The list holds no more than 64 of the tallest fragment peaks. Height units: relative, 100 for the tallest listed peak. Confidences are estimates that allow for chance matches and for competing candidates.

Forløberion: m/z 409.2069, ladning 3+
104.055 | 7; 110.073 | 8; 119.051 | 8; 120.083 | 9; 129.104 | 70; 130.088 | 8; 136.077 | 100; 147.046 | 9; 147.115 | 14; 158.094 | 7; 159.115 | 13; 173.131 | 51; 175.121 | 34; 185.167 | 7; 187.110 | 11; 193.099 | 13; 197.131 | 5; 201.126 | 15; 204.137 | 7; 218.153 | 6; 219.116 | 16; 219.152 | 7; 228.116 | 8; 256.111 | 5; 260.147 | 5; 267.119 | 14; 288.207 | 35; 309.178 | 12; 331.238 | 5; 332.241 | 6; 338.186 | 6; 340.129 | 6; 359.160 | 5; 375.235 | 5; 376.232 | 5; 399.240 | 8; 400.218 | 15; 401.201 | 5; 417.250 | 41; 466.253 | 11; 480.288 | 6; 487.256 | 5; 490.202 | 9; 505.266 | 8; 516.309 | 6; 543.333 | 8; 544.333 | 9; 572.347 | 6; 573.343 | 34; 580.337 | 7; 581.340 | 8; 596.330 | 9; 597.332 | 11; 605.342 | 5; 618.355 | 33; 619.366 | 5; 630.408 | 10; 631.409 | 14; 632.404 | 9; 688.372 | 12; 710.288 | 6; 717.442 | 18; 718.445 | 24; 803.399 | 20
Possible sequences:
- YMKDN(+0.98)GVEIR | 99%
Mods: deamidation on N5 | Elemental formula: C52H84N14O18S | Calculated mass: 1224.5809 Da | Error: +14.7 ppm | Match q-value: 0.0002 | Stretches of unproven order: Y1-M2
Matched peaks:
104.055,immonium M
136.077,immonium Y
158.094,y1-NH3
175.121,y1
267.119,a2
288.207,y2
359.160,internal-KDN(+0.98)
399.240,y3-H2O
417.250,y3
466.253,y8++
490.202,internal-MKDN(+0.98)
573.343,y5
688.372,y6
710.288,b6
803.399,y7

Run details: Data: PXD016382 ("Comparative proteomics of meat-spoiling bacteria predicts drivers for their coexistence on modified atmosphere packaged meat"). Recorded for this sample: material: bacterial cells; medium: meat simulation medium; time: exponential growth phase. Protein digestion was performed with trypsin. The fragmentation method was HCD, and the measurements were made on Q Exactive HF-X.